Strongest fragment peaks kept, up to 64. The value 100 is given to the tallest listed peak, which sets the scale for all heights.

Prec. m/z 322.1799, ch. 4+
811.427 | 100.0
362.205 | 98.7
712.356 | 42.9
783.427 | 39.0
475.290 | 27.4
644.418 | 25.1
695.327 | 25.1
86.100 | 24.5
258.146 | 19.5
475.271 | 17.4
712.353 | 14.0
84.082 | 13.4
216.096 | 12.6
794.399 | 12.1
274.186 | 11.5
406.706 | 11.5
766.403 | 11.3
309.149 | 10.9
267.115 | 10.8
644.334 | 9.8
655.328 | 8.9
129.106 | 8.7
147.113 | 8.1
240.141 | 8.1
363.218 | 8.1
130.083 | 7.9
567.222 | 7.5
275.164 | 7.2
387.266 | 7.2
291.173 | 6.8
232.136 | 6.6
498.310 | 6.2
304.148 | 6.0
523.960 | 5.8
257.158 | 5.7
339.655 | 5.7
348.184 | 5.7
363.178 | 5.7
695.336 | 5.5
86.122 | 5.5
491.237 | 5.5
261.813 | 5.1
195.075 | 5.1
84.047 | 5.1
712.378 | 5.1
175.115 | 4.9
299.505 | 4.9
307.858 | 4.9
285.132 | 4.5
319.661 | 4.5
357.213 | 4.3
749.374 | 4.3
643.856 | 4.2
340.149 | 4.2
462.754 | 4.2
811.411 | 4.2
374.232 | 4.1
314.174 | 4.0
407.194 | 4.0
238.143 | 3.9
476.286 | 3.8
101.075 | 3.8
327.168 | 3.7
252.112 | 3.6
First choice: KFHNQGVISQK
Probability: 0.95
Modified residues: none; Calculated monoisotopic mass: 1284.6939 Da; Intensity explained: 51%; Backbone bonds with an ion: 5 of 10; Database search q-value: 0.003
Explained peaks:
811.427 | 100.0 [b(7)]
362.205 | 98.7 [y(3)]
712.356 | 42.9 [?]
783.427 | 39.0 [a(7)]
475.290 | 27.4 [y(4)]
644.418 | 25.1 [?]
695.327 | 25.1 [b(6)-17]
86.100 | 24.5 [?]
258.146 | 19.5 [y(2)-17]
475.271 | 17.4 [?]
712.353 | 14.0 [b(6)]
84.082 | 13.4 [Imm-K-17]
216.096 | 12.6 [int(SQ)]
794.399 | 12.1 [b(7)-17]
274.186 | 11.5 [?]
406.706 | 11.5 [?]
766.403 | 11.3 [?]
309.149 | 10.9 [?]
267.115 | 10.8 [?]
644.334 | 9.8 [?]
655.328 | 8.9 [b(5)]
129.106 | 8.7 [?]
147.113 | 8.1 [y(1)]
240.141 | 8.1 [?]
363.218 | 8.1 [?]
130.083 | 7.9 [?]
567.222 | 7.5 [?]
275.164 | 7.2 [?]
387.266 | 7.2 [?]
291.173 | 6.8 [?]
232.136 | 6.6 [?]
498.310 | 6.2 [?]
304.148 | 6.0 [?]
523.960 | 5.8 [?]
257.158 | 5.7 [?]
339.655 | 5.7 [?]
348.184 | 5.7 [?]
363.178 | 5.7 [?]
695.336 | 5.5 [?]
86.122 | 5.5 [?]
491.237 | 5.5 [?]
261.813 | 5.1 [?]
195.075 | 5.1 [?]
84.047 | 5.1 [?]
712.378 | 5.1 [?]
175.115 | 4.9 [?]
299.505 | 4.9 [?]
307.858 | 4.9 [?]
285.132 | 4.5 [int(FH)]
319.661 | 4.5 [b(5)-17^2+]
357.213 | 4.3 [int(GVIS)]
749.374 | 4.3 [?]
643.856 | 4.2 [?]
340.149 | 4.2 [?]
462.754 | 4.2 [b(8)^2+]
811.411 | 4.2 [?]
374.232 | 4.1 [?]
314.174 | 4.0 [?]
407.194 | 4.0 [?]
238.143 | 3.9 [y(4)^2+]
476.286 | 3.8 [?]
101.075 | 3.8 [?]
327.168 | 3.7 [?]
252.112 | 3.6 [?]

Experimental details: Sample conditions: organism: Helicobacter pylori. Peptides were generated by digestion with trypsin.